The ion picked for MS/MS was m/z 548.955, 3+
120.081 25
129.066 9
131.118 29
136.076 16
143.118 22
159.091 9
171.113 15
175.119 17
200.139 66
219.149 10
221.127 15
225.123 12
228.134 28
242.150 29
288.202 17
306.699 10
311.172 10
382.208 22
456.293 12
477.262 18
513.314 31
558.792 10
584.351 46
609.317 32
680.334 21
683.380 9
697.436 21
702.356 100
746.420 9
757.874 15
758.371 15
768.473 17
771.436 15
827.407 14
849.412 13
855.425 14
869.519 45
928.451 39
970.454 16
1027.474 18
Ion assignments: 175.119 -> y1; 456.293 -> y4; 306.699 -> y5++; 477.262 -> y8++; 558.792 -> y9++; 609.317 -> y10++; 702.356 -> y11++; 242.150 -> b2; 757.874 -> y12-NH3++; 225.123 -> b2-NH3; 136.076 -> Y immonium; 159.091 -> W immonium; 758.371 -> y12-NH3++ iso1
Matches:
1. LQWTYPEDRPLAR: 99%
PTMs: none
Formula: C75H113N21O21
Backbone bonds with an ion: 7 of 12
Neutral mass: 1643.843 Da

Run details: Experimental condition: organism: Synechococcus; treatment: cyanophage infection. Enzyme used for proteolysis: trypsin. Fragment spectra were generated by HCD and measured on Q Exactive.